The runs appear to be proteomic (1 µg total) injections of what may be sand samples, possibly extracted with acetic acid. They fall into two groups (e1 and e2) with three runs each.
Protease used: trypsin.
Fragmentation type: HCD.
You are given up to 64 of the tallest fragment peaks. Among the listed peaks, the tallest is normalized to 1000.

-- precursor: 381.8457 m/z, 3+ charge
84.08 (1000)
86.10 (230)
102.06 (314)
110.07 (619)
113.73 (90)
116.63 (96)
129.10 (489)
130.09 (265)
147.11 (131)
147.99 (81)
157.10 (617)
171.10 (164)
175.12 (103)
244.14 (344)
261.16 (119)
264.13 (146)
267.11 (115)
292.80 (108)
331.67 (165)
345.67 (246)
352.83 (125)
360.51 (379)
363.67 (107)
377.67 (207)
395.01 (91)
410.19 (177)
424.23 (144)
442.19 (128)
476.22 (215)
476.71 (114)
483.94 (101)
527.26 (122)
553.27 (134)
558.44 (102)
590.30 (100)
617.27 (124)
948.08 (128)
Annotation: y1 at 147.11; y2 at 261.16; y4 at 527.26; y4(2+) at 264.13; b2 at 244.14; b3(2+) at 171.10; b5 at 617.27; b6(2+) at 377.67; b7(2+) at 442.19; y1-H2O at 129.10; y1-NH3 at 130.09; b4-CH4SO at 424.23; b5-CH4SO at 553.27; p-CH4SO(3+) at 360.51; imm. K-NH3 at 84.08; imm. E at 102.06; imm. H at 110.07
Shortlist:
1) RSPM(ox)EHENK (prob. 99%)
Chemical formula: C45H74N16O17S
Mass error: +1.2 ppm
Matched intensity: 61%
Cleavages seen: 6 of 8
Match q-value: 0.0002
Measured neutral mass: 1142.515 Da